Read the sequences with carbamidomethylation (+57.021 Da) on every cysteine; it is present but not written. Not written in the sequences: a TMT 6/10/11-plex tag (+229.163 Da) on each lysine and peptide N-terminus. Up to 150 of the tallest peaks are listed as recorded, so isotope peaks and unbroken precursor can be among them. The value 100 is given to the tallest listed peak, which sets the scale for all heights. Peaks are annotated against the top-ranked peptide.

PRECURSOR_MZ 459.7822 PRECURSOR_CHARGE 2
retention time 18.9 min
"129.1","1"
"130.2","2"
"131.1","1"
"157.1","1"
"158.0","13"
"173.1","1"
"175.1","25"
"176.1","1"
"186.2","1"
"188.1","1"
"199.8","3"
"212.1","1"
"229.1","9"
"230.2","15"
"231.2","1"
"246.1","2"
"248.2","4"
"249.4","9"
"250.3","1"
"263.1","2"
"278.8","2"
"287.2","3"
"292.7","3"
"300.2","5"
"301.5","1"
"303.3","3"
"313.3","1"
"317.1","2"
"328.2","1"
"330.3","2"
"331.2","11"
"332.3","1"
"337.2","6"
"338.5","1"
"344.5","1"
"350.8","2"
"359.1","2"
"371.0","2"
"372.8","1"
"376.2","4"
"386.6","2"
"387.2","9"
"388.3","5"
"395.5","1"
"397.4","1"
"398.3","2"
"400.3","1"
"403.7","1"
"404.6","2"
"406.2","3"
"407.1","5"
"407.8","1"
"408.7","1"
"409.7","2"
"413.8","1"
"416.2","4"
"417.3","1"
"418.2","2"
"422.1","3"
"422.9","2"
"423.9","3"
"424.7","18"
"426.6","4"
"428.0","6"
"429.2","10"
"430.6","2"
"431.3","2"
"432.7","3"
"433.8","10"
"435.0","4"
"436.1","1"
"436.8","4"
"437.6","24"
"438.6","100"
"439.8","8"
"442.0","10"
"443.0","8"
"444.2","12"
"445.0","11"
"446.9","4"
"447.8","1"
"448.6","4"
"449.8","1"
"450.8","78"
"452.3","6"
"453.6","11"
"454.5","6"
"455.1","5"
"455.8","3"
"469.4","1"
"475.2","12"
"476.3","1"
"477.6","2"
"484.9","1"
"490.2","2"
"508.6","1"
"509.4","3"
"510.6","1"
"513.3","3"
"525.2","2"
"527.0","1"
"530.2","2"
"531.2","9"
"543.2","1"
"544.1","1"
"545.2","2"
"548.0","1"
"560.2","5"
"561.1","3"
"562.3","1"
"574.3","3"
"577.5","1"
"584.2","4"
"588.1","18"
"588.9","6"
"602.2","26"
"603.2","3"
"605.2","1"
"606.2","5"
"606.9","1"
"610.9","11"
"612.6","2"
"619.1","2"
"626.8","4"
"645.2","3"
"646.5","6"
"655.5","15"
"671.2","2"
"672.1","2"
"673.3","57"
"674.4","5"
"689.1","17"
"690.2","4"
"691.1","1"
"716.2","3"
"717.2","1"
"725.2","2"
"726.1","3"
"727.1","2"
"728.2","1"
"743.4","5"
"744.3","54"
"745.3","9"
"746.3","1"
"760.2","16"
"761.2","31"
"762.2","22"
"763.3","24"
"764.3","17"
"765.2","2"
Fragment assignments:
* 158.0 = y(1)-NH3
* 175.1 = y(1)
* 229.1 = y(2)-NH3 or y(5)-H2O 2+
* 331.2 = b(1)
* 416.2 = a(2)
* 444.2 = b(2)
* 450.8 = prec-H2O 2+
* 475.2 = y(5)
* 476.3 = y(5) isotope
* 513.3 = b(3)-H2O
* 531.2 = b(3)
* 584.2 = b(4)-H2O
* 588.1 = y(6)
* 602.2 = b(4)
* 603.2 = b(4) isotope
* 673.3 = b(5)
* 674.4 = b(5) isotope
* 744.3 = b(6)
* 745.3 = b(6) isotope
ID: TLSAAAR
Assignment confidence: near certain
Modified residues: only the fixed ones; Molecular formula: C36[13C]4H72N11[15N]O12; Precursor error: +0.1 ppm; Share of listed intensity explained: 35%; Backbone bonds with an ion: 6 of 6; Residues whose order the peaks leave open: none

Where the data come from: Organism of origin: Mus musculus. Protease: trypsin. Frag. method: CID. MS2 resolution: low (0.5 m/z tolerance).